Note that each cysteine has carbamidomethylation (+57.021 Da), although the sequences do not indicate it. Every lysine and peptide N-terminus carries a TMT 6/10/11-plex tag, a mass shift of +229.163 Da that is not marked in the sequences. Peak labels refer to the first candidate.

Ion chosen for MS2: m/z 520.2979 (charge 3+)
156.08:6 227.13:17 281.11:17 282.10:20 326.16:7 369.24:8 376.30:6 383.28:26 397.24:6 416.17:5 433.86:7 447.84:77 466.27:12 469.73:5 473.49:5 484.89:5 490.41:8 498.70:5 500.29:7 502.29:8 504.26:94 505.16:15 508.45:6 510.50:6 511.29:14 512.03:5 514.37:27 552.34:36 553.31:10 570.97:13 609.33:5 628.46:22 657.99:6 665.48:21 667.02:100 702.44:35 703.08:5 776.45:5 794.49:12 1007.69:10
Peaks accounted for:
  156.08 y1
  227.13 y2
  552.34 y5
  665.48 y6
  794.49 y7
  466.27 y8++
  628.46 b4
  383.28 b5++
  447.84 b6++
  1007.69 b7
  504.26 b7++
  667.02 b10++
  702.44 b11++
  776.45 y7-H2O
  657.99 b10-H2O++
  514.37 p-H2O+++
  553.31 y5 iso1
Leading candidate: LLTAHELPLDAH
Match probability: 99%
Not ruled out: none close
Formula: C68[13C]4H116N17[15N]O20 | Mass error: +0.1 ppm | Backbone bonds with an ion: 6 of 11 | From protein: Splicing factor Cactin (CACTIN, Q8WUQ7) | Location: 563-574 | Order taken from the database: L1-A4, P8-D10

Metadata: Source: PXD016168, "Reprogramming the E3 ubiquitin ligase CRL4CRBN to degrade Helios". Origin (species): Homo sapiens. Conditions of this sample: run type: fraction series; strain: Jurkat; material: cells; health: T-cell acute lymphoblastic leukemia cell line; time: 4 hours; tmt channels: vehicle (DMSO) x3, ALV1 1 µM, ALV2 1 µM; fraction: 12. The peptides result from digestion with trypsin. The mass spectrometer used was Orbitrap Fusion Lumos, with CID as the fragmentation method. MS2 resolution: low (0.5 m/z tolerance).